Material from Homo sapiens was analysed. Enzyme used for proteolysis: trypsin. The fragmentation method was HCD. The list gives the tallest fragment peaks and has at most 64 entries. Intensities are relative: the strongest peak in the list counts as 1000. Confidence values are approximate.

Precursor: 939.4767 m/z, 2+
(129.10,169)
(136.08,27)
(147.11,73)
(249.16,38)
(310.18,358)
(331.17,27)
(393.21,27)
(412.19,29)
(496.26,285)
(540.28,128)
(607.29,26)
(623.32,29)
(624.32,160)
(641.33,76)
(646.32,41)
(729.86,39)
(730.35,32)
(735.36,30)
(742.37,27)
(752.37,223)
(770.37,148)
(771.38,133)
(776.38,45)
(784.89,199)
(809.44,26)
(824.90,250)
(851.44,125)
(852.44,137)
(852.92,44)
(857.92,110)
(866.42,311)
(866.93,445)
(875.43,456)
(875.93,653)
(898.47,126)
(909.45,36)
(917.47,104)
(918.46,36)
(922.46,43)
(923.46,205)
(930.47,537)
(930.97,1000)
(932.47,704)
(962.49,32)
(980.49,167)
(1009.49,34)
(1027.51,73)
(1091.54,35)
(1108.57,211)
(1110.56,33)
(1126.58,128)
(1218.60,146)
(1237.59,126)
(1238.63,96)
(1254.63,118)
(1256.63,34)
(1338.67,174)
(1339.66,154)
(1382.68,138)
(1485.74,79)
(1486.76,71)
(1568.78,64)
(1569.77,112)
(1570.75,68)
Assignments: 147.11: y1, 310.18: y2, 496.26: y3, 624.32: y4, 752.37: y5, 851.44: y6, 980.49: y7, 1108.57: y8, 1338.67: y10, 1485.74: y11, 824.90: y12++, 875.43: y13++, 393.21: b3, 540.28: b4, 641.33: b5, 770.37: b6, 898.47: b7, 1027.51: b8, 1126.58: b9, 1254.63: b10, 1382.68: b11, 1568.78: b12, 784.89: b12++, 866.42: b13++, 129.10: y1-H2O, 607.29: y4-NH3, 735.36: y5-NH3, 962.49: y7-H2O, 1091.54: y8-NH3, 623.32: b5-H2O, 1009.49: b8-H2O, 1237.59: b10-NH3, 776.38: b12-NH3++, 857.92: b13-NH3++, 742.37: a6, 930.47: precursor-H2O++, 930.97: precursor-NH3++, 412.19: TYF internal, 136.08: imm(Y), 866.93: b13++ isotope, 875.93: y13++ isotope
ID: KTYFTEKEVQQWYK
Est. probability: 0.99
Mods: none
Backbone bonds with an ion: 13 of 13
Taxon: Homo sapiens
Order taken from the database: none